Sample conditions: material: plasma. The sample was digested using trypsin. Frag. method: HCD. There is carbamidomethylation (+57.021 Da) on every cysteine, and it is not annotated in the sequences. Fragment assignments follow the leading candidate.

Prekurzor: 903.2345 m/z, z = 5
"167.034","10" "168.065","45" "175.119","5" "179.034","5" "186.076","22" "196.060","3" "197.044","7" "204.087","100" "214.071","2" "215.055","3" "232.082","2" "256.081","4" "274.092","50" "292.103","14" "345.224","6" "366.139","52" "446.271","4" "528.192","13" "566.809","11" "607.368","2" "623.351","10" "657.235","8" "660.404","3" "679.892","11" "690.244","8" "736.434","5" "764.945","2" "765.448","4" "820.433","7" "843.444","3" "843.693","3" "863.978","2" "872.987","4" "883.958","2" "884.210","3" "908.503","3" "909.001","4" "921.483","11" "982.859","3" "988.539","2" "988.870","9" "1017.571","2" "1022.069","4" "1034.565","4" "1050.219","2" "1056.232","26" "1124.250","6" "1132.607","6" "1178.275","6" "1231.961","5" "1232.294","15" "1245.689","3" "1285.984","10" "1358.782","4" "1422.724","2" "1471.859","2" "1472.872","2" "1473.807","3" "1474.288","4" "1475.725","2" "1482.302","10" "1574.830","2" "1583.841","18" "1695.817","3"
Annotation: 204.087 HexNAc oxonium, 366.139 HexHexNAc oxonium, 274.092 NeuAc-H2O oxonium, 168.065 HexNAc-2H2O oxonium, 1056.232 Y1+++, 186.076 HexNAc-H2O oxonium, 1583.841 Y1++, 1232.294 Y4+++ M+1, 292.103 NeuAc oxonium, 528.192 Hex2HexNAc oxonium, 679.892 b12++, 921.483 y8, 566.809 b10++, 1482.302 Y0++, 623.351 b11++, 1285.984 Y5+++, 657.235 HexHexNAcNeuAc oxonium, 820.433 y7, 1132.607 b10, 345.224 y3, 1231.961 Y4+++, 736.434 b13++, 175.119 y1, 446.271 y4, 1358.782 b12, 909.001 b17++ M+1, 872.987 b16++, 1022.069 b19++, 1034.565 y9, 765.448 b14++ M+1, 660.404 y6, 1245.689 b11, 908.503 b17++, 1472.872 b13 M+1, 1471.859 b13, 988.539 Y0+++, 607.368 b5, 764.945 b14++, 1475.725 y14-NH3, 863.978 b16-H2O++
Putative peptide: LSLHRPALEDLLLGSEAN[Glycan:HexNAc3Hex4NeuAc1]LTCTLTGLR - high
Modifications: an N-glycan of composition HexNAc3Hex4NeuAc1 on N18; Formula: C187H315N41O84S; Error: +0.1 ppm; Share of listed intensity explained: 84%; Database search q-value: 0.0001